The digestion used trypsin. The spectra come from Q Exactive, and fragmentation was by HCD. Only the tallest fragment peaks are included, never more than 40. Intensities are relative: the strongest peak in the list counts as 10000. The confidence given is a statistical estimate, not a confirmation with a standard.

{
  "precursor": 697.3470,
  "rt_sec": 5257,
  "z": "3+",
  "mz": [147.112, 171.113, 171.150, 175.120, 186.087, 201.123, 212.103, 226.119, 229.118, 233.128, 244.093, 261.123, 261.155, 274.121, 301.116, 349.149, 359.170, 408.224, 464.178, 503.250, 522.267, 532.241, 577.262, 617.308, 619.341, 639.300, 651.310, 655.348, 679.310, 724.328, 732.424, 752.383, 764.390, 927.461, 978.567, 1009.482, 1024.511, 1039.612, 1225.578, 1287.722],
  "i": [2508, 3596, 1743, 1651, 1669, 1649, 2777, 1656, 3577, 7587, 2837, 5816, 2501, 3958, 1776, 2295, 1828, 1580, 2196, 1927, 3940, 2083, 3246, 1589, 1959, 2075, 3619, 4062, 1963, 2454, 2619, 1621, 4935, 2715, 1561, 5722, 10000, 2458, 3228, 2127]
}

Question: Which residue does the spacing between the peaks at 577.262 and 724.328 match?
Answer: The gap equals 147.066 and corresponds to phenylalanine (F), which has a residue mass of 147.068.

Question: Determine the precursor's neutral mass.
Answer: (m/z − 1.00728) × 3 = 2089.019 Da.

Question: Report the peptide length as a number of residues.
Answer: The peptide is 17 residues long.

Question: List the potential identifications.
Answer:
  LDANYFQTLPYLENFNK (prob. 0.99)

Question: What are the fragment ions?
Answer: y1 at 147.112 | a2 at 201.123 | b2 at 229.118 | y2 at 261.155 | internal DAN at 301.116 | internal ANY at 349.149 | y3 at 408.224 | internal DANY at 464.178 | internal PYLE at 503.250 | y4 at 522.267 | b5 at 577.262 | y5 at 651.310 | b6 at 724.328 | y6 at 764.390 | y7 at 927.461 | y8 at 1024.511

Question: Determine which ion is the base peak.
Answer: Ion y8 is the peak at m/z 1024.511: the last 8 residues (PYLENFNK), charge 1+.

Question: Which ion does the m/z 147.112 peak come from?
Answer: What appears at m/z 147.112 is y1, namely the last residue (K), charge 1+.